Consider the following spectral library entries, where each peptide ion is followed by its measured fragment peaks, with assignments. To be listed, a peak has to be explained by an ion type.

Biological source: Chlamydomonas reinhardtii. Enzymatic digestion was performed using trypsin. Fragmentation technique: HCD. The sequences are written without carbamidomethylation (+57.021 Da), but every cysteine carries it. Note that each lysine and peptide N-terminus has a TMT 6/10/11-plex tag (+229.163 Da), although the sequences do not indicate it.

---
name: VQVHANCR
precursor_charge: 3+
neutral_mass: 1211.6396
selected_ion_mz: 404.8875
msms:
  - moz: 110.071
    intensity: 999
    annotation: "imm H"
  - moz: 112.086
    intensity: 57
    annotation: "imm R-NH3"
  - moz: 133.042
    intensity: 28
    annotation: "imm C(cam)"
  - moz: 158.091
    intensity: 70
    annotation: "y1-NH3"
  - moz: 175.118
    intensity: 158
    annotation: "y1"
  - moz: 181.107
    intensity: 21
    annotation: "internal HA-CO"
  - moz: 209.103
    intensity: 52
    annotation: "internal HA"
  - moz: 230.169
    intensity: 205
    annotation: "tag ion"
  - moz: 275.079
    intensity: 15
    annotation: "internal NC"
  - moz: 301.242
    intensity: 118
    annotation: "a1"
  - moz: 318.122
    intensity: 81
    annotation: "y2-NH3"
  - moz: 329.147
    intensity: 75
    annotation: "y5^2+"
  - moz: 329.237
    intensity: 370
    annotation: "b1"
  - moz: 335.148
    intensity: 48
    annotation: "y2"
  - moz: 346.118
    intensity: 14
    annotation: "internal ANC"
  - moz: 347.214
    intensity: 57
    annotation: "b4^2+"
  - moz: 429.301
    intensity: 83
    annotation: "a2"
  - moz: 432.165
    intensity: 53
    annotation: "y3-NH3"
  - moz: 449.192
    intensity: 95
    annotation: "y3"
  - moz: 457.296
    intensity: 679
    annotation: "b2"
  - moz: 483.174
    intensity: 15
    annotation: "internal HANC"
  - moz: 503.203
    intensity: 29
    annotation: "y4-NH3"
  - moz: 520.228
    intensity: 386
    annotation: "y4"
  - moz: 528.369
    intensity: 134
    annotation: "a3"
  - moz: 556.363
    intensity: 149
    annotation: "b3"
  - moz: 657.287
    intensity: 122
    annotation: "y5"
Chance of being right: 0.99

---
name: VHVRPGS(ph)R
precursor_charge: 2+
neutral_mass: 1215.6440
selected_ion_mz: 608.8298
msms:
  - moz: 112.087
    intensity: 93
    annotation: "imm R-NH3"
  - moz: 157.108
    intensity: 25
    annotation: "y1-H2O"
  - moz: 175.118
    intensity: 97
    annotation: "y1"
  - moz: 230.169
    intensity: 162
    annotation: "tag ion"
  - moz: 301.243
    intensity: 57
    annotation: "a1"
  - moz: 329.238
    intensity: 122
    annotation: "b1"
  - moz: 352.722
    intensity: 18
    annotation: "b4-NH3^2+"
  - moz: 361.236
    intensity: 47
    annotation: "b4^2+"
  - moz: 395.725
    intensity: 17
    annotation: "y7-H3PO4^2+"
  - moz: 398.213
    intensity: 61
    annotation: "y4-H3PO4"
  - moz: 438.273
    intensity: 17
    annotation: "b6^2+"
  - moz: 438.300
    intensity: 19
    annotation: "a2"
  - moz: 466.296
    intensity: 72
    annotation: "b2"
  - moz: 559.839
    intensity: 999
    annotation: "precursor-H3PO4^2+"
  - moz: 565.364
    intensity: 49
    annotation: "b3"
  - moz: 704.440
    intensity: 67
    annotation: "b4-NH3"
  - moz: 721.465
    intensity: 17
    annotation: "b4"
  - moz: 790.438
    intensity: 24
    annotation: "y7-H3PO4"
Chance of being right: 0.99

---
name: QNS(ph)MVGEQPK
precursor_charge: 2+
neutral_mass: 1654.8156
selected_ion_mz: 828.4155
msms:
  - moz: 230.169
    intensity: 403
    annotation: "tag ion"
  - moz: 330.232
    intensity: 96
    annotation: "a1"
  - moz: 358.227
    intensity: 200
    annotation: "b1"
  - moz: 376.274
    intensity: 95
    annotation: "y1"
  - moz: 444.275
    intensity: 40
    annotation: "a2"
  - moz: 472.270
    intensity: 145
    annotation: "b2"
  - moz: 473.327
    intensity: 640
    annotation: "y2"
  - moz: 541.291
    intensity: 206
    annotation: "b3-H3PO4"
  - moz: 583.374
    intensity: 49
    annotation: "y3-H2O"
  - moz: 584.358
    intensity: 89
    annotation: "y3-NH3"
  - moz: 601.385
    intensity: 97
    annotation: "y3"
  - moz: 672.331
    intensity: 142
    annotation: "b4-H3PO4"
  - moz: 712.415
    intensity: 22
    annotation: "y4-H2O"
  - moz: 730.427
    intensity: 37
    annotation: "y4"
  - moz: 769.439
    intensity: 25
    annotation: "y5-H2O"
  - moz: 770.419
    intensity: 129
    annotation: "y5-NH3"
  - moz: 771.399
    intensity: 88
    annotation: "b5-H3PO4"
  - moz: 779.423
    intensity: 999
    annotation: "precursor-H3PO4^2+"
  - moz: 787.448
    intensity: 210
    annotation: "y5"
  - moz: 841.379
    intensity: 28
    annotation: "a5"
  - moz: 869.377
    intensity: 29
    annotation: "b5"
  - moz: 886.516
    intensity: 77
    annotation: "y6"
  - moz: 957.463
    intensity: 121
    annotation: "b7-H3PO4"
  - moz: 1017.555
    intensity: 70
    annotation: "y7"
  - moz: 1055.437
    intensity: 21
    annotation: "b7"
  - moz: 1085.520
    intensity: 161
    annotation: "b8-H3PO4"
  - moz: 1086.582
    intensity: 68
    annotation: "y8-H3PO4"
  - moz: 1200.617
    intensity: 83
    annotation: "y9-H3PO4"
Chance of being right: 0.99

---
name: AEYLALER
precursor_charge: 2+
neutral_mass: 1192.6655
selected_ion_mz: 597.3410
msms:
  - moz: 112.086
    intensity: 183
    annotation: "imm R-NH3"
  - moz: 136.075
    intensity: 378
    annotation: "imm Y"
  - moz: 158.091
    intensity: 171
    annotation: "y1-NH3"
  - moz: 175.118
    intensity: 999
    annotation: "y1"
  - moz: 185.127
    intensity: 34
    annotation: "internal LA"
  - moz: 215.137
    intensity: 51
    annotation: "internal LE-CO"
  - moz: 230.169
    intensity: 838
    annotation: "tag ion"
  - moz: 243.133
    intensity: 51
    annotation: "internal LE"
  - moz: 273.211
    intensity: 118
    annotation: "a1"
  - moz: 287.133
    intensity: 34
    annotation: "y2-NH3"
  - moz: 301.206
    intensity: 223
    annotation: "b1"
  - moz: 348.191
    intensity: 37
    annotation: "internal YLA"
  - moz: 430.248
    intensity: 214
    annotation: "b2"
  - moz: 488.282
    intensity: 35
    annotation: "y4"
  - moz: 565.315
    intensity: 42
    annotation: "a3"
  - moz: 593.311
    intensity: 481
    annotation: "b3"
  - moz: 678.399
    intensity: 54
    annotation: "a4"
  - moz: 706.393
    intensity: 487
    annotation: "b4"
  - moz: 764.427
    intensity: 193
    annotation: "y6"
  - moz: 777.430
    intensity: 687
    annotation: "b5"
  - moz: 890.514
    intensity: 151
    annotation: "b6"
  - moz: 893.469
    intensity: 104
    annotation: "y7"
Chance of being right: 0.99

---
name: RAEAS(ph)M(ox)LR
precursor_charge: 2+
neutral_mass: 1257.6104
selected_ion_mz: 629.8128
msms:
  - moz: 112.087
    intensity: 76
    annotation: "imm R-NH3"
  - moz: 158.092
    intensity: 44
    annotation: "y1-NH3"
  - moz: 175.118
    intensity: 348
    annotation: "y1"
  - moz: 230.169
    intensity: 76
    annotation: "tag ion"
  - moz: 288.202
    intensity: 55
    annotation: "y2"
  - moz: 386.270
    intensity: 124
    annotation: "b1"
  - moz: 558.350
    intensity: 75
    annotation: "a3"
  - moz: 580.822
    intensity: 999
    annotation: "precursor-H3PO4^2+"
  - moz: 586.349
    intensity: 96
    annotation: "b3"
  - moz: 726.408
    intensity: 65
    annotation: "b5-H3PO4"
Chance of being right: 0.99

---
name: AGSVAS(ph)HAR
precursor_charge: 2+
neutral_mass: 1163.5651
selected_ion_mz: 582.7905
msms:
  - moz: 110.071
    intensity: 36
    annotation: "imm H"
  - moz: 112.087
    intensity: 29
    annotation: "imm R-NH3"
  - moz: 158.092
    intensity: 33
    annotation: "y1-NH3"
  - moz: 175.118
    intensity: 123
    annotation: "y1"
  - moz: 230.169
    intensity: 91
    annotation: "tag ion"
  - moz: 246.155
    intensity: 22
    annotation: "y2"
  - moz: 273.211
    intensity: 23
    annotation: "a1"
  - moz: 301.206
    intensity: 31
    annotation: "b1"
  - moz: 358.226
    intensity: 14
    annotation: "b2"
  - moz: 383.213
    intensity: 33
    annotation: "y3"
  - moz: 411.225
    intensity: 36
    annotation: "b7-H3PO4^2+"
  - moz: 445.259
    intensity: 25
    annotation: "b3"
  - moz: 446.743
    intensity: 10
    annotation: "b8-H3PO4^2+"
  - moz: 516.332
    intensity: 17
    annotation: "a4"
  - moz: 533.799
    intensity: 999
    annotation: "precursor-H3PO4^2+"
  - moz: 544.327
    intensity: 35
    annotation: "b4"
  - moz: 615.364
    intensity: 36
    annotation: "b5"
  - moz: 684.386
    intensity: 55
    annotation: "b6-H3PO4"
  - moz: 766.395
    intensity: 49
    annotation: "y8-H3PO4"
  - moz: 821.442
    intensity: 32
    annotation: "b7-H3PO4"
Chance of being right: 0.99